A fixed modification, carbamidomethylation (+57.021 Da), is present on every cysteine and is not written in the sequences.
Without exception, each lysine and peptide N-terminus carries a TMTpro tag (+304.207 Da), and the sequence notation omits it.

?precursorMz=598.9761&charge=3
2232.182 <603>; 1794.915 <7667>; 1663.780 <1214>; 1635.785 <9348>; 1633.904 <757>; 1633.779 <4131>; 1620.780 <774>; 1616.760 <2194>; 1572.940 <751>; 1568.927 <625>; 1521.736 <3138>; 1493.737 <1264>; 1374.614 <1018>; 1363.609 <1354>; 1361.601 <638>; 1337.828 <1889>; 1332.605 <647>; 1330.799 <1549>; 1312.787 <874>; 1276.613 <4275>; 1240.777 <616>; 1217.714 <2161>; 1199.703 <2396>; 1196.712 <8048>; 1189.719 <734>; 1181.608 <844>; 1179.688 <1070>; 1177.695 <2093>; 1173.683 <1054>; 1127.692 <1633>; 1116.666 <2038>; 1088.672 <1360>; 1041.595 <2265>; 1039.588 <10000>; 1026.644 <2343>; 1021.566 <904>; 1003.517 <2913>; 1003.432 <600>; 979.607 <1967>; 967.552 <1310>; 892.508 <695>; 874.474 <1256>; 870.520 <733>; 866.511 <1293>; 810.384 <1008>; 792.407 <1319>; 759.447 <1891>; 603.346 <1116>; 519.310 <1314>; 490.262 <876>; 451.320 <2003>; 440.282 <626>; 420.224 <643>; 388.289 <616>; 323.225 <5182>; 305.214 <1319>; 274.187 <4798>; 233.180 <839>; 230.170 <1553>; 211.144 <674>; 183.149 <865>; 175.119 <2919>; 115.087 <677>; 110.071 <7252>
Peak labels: 175.12 = y1, 274.19 = y2, 305.21 = intact tag, 490.26 = y4, 519.31 = b2, 603.35 = y5, 759.45 = y6, 792.41 = b5, 874.47 = y7, 1003.52 = y8, 1276.61 = y11, 1374.61 = y12-NH3, 1493.74 = a11, 1521.74 = b11, 1794.92 = precursor
Rank 1: VDASDEDRISEVR, 99%
Modifications: only the fixed ones | Elemental formula: C67[13C]7H124N20[15N]2O29 | Mass error: -0.9 ppm | Matched intensity: 28% | Protein match: Synaptojanin-1 (Synj1, Q62910) | Organism: Rattus norvegicus | Neutral mass: 1793.906 Da | Order not shown by the fragments: V1-D2, A3-D5, S10-E11

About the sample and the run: The origin of the sample is Rattus norvegicus. Conditions of this sample: material: hippocampus; time: aged (70 weeks old at start); tmt mix: ethanol gavage and water gavage rats; fraction: 3. Proteins were digested with trypsin. The instrument in this experiment was Q Exactive HF.